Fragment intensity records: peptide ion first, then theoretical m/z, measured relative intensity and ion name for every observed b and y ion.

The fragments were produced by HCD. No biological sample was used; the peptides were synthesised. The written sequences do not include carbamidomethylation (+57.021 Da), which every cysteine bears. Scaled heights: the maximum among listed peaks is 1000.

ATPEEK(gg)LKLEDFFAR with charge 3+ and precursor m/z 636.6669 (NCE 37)
> [173.0921,350] b2
> [175.1190,280] y1
> [246.1561,120] y2
> [393.2245,230] y3
> [540.2929,840] y4
> [655.3198,680] y5
> [690.8853,250] y10^2
> [755.4066,150] y11^2
> [784.3624,780] y6
> [819.9279,200] y12^2
> [868.4543,230] y13^2
> [897.4465,1000] y7
> [1025.5415,50] y8
> [1138.6255,40] y9
> [1253.6736,240] b10
> [1380.7634,90] y10
> [1509.8060,60] y11

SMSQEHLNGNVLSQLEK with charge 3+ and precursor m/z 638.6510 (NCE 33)
> [147.1128,260] y1
> [219.0798,540] b2
> [276.1554,260] y2
> [306.1118,60] b3
> [359.2107,50] y6^2
> [389.2395,310] y3
> [464.2031,40] b8^2
> [517.2980,140] y4
> [549.7353,50] b10^2
> [563.2130,10] b5
> [599.2695,80] b11^2
> [604.3301,1000] y5
> [676.3701,240] y12^2
> [700.2719,60] b6
> [717.4141,960] y6
> [740.8914,80] y13^2
> [804.9207,30] y14^2
> [813.3560,80] b7
> [816.4825,200] y7
> [848.4366,990] y15^2
> [913.9569,30] y16^2
> [927.3989,90] b8
> [930.5255,60] y8
> [984.4203,70] b9
> [987.5469,150] y9
> [1098.4633,230] b10
> [1101.5898,220] y10
> [1197.5317,70] b11
> [1214.6740,120] y11
> [1351.7328,30] y12
> [1480.7754,10] y13

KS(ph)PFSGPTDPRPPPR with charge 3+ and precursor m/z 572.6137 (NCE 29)
> [296.1006,30] b2
> [360.2192,1000] y6^2
> [466.2773,40] y4
> [545.2936,20] y10^2
> [588.8096,20] y11^2
> [710.8702,100] y13^2
> [719.4311,50] y6
> [997.4026,90] b9

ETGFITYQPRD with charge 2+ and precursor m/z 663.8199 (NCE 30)
> [134.0448,10] y1
> [231.0975,90] b2
> [288.1190,100] b3
> [290.1459,20] y2
> [387.1987,290] y3
> [390.1878,50] y6^2
> [435.1874,90] b4
> [515.2573,170] y4
> [548.2715,30] b5
> [678.3206,350] y5
> [779.3682,1000] y6
> [892.4523,560] y7
> [1039.5208,60] y8
> [1096.5422,200] y9

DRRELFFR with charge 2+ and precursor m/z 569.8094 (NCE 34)
> [175.1190,290] y1
> [272.1353,30] b2
> [322.1874,30] y2
> [409.2194,20] b6^2
> [428.2365,30] b3
> [434.2454,100] y6^2
> [469.2558,30] y3
> [482.7536,110] b7^2
> [512.2960,1000] y7^2
> [582.3398,70] y4
> [711.3824,70] y5
> [867.4835,50] y6
> [964.4999,30] b7

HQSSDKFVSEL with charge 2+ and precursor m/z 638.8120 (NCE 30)
> [132.1019,111] y1
> [261.1445,133] y2
> [266.1248,1000] b2
> [348.1765,289] y3
> [353.1568,111] b3
> [415.6932,222] b7^2
> [440.1888,67] b4
> [465.2274,400] b8^2
> [508.7434,222] b9^2
> [555.2158,244] b5
> [573.2647,511] b10^2
> [594.3134,67] y5
> [683.3107,244] b6
> [722.4083,67] y6
> [830.3792,178] b7
> [924.4673,67] y8
> [929.4476,556] b8
> [1011.4993,533] y9
> [1016.4796,89] b9
> [1139.5579,200] y10

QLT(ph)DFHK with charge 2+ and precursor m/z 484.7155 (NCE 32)
> [147.1128,1000] y1
> [242.1499,130] b2
> [284.1717,590] y2
> [411.6628,140] b6^2
> [431.2401,940] y3
> [546.2671,520] y4

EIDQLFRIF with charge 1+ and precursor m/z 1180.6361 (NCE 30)
> [435.2714,70] y3
> [486.2195,140] b4
> [599.3035,110] b5
> [695.4239,50] y5
> [823.4825,1000] y6
> [902.4730,260] b7
> [938.5094,70] y7
> [1015.5571,110] b8
> [1051.5935,100] y8